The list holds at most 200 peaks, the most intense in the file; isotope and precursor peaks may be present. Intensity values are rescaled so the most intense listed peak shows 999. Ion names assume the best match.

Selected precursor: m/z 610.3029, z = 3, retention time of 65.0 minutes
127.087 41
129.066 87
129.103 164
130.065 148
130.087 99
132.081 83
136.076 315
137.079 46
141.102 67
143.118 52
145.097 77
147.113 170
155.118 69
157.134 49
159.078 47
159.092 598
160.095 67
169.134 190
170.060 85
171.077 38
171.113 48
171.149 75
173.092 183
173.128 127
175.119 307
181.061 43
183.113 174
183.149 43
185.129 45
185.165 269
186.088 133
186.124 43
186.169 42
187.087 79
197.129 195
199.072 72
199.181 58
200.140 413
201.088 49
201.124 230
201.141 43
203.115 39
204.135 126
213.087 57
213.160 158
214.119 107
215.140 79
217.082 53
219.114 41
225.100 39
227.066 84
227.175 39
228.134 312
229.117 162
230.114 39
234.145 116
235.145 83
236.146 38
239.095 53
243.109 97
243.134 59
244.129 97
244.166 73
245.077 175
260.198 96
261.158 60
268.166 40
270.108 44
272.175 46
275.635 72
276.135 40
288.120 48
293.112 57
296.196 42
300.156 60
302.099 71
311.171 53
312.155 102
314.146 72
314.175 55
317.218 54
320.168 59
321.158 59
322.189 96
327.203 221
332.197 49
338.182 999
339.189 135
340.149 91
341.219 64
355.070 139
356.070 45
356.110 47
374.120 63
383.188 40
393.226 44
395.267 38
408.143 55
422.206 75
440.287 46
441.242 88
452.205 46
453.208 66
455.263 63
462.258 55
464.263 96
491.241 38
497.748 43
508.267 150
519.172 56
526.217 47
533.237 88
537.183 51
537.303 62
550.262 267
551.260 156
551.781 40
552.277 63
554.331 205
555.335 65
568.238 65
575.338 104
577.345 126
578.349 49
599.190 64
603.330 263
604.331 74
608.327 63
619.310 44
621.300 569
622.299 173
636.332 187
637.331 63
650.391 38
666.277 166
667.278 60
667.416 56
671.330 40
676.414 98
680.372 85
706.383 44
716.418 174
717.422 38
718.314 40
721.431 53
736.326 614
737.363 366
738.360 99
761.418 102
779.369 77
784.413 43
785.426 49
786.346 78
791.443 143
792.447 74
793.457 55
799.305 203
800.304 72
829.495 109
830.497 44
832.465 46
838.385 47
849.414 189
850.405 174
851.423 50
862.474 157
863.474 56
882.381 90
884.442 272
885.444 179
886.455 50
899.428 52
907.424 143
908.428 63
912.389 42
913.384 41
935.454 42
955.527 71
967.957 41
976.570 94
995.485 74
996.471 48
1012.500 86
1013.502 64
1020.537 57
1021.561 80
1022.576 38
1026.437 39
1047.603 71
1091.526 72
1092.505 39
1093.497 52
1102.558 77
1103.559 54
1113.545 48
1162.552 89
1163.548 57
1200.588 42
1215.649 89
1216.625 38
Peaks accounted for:
- immonium W, 159.09
- immonium W M+1, 160.10
- y1, 175.12
- a2, 185.17
- a2 M+1, 186.17
- b2, 213.16
- y2, 322.19
- y3-17, 491.24
- y7-18^2, 497.75
- y3, 508.27
- y4, 636.33
- y4 M+1, 637.33
- y6, 884.44
- y6 M+1, 885.44
- y6 M+2, 886.46
- y7, 1012.50
- y7 M+1, 1013.50
- y8, 1113.55
- y9, 1200.59
Sequence: VLESAESTQFTQWFR
ID confidence: 99%
Modified residues: none
Error: +4.2 ppm
Intensity explained: 14%
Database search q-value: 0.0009
Observed mass: 1827.887 Da
Probable co-eluting peptide: EDIADVIAFAR (2+), giving b2 245.08, y3 393.23, y4 464.26, y5 577.35, y6 676.41, y7 791.44, y8 862.47

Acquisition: The digesting enzyme was trypsin. Fragmentation used: HCD.